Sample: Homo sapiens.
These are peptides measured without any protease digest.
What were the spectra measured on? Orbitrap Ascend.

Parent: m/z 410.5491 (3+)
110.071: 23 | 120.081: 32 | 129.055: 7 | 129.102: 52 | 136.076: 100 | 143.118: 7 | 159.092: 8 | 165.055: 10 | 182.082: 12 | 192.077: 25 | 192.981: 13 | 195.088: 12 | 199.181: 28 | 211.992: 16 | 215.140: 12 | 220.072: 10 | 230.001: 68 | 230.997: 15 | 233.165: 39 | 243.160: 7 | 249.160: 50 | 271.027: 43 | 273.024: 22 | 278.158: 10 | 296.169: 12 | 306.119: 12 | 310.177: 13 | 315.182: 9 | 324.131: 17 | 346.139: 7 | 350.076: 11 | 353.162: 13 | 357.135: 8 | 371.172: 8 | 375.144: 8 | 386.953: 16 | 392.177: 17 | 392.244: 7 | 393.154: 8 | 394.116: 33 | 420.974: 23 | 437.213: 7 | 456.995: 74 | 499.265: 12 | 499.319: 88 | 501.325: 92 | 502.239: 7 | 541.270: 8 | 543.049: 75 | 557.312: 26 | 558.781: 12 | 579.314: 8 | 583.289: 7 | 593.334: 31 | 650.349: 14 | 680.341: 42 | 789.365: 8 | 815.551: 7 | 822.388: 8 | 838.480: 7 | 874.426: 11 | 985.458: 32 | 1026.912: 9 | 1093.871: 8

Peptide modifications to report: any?
None.

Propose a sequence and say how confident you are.
LLEGHPSWKY [firm]

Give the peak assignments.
{"imm(H)": 110.07, "imm(Y)": 136.08, "imm(W)": 159.09, "y1": 182.08, "a2": 199.18, "internal-EGH-H2O": 306.12, "y2": 310.18, "internal-EGH": 324.13, "internal-PSW-H2O": 353.16, "internal-PSW": 371.17, "internal-LEGH": 437.21, "internal-PSWK": 499.27, "y8++": 502.24, "y9++": 558.78, "y4": 583.29, "y5": 680.34, "y7": 874.43, "y8-H2O": 985.46}

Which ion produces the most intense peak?
The peak at m/z 136.076 is assigned to imm(Y), which represents the immonium ion of tyrosine.

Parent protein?
Interleukin-34 (IL34, Q6ZMJ4), residues 109 to 118.

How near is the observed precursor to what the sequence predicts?
Computed m/z 410.5486, giving +1.1 ppm error.